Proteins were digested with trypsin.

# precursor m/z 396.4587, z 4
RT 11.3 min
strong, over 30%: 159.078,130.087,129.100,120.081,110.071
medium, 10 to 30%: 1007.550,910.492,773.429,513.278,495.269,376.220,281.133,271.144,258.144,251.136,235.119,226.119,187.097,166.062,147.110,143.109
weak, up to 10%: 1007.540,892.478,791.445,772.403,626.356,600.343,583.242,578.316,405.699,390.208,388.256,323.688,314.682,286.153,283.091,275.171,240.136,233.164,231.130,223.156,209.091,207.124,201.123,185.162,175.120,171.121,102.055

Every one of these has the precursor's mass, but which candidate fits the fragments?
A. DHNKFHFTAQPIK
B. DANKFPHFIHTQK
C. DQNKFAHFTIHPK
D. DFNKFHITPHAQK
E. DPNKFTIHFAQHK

Which one? B, DANKFPHFIHTQK. Matched b and y ions: 1 for A, 9 for B, 2 for C, 2 for D and 1 for E.

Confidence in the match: almost certain
Assignments: immonium H 110.071; immonium F 120.081; y1-H2O 129.100; y1-NH3 130.087; y1 147.110; a2 159.078; int. PH-CO 207.124; int. PH 235.119; y2-NH3 258.144; y2 275.171; y3 376.220; b7²⁺ 405.699; y4-H2O 495.269; y4 513.278; y5 626.356; y6 773.429; y7-H2O 892.478; y7 910.492; y8 1007.540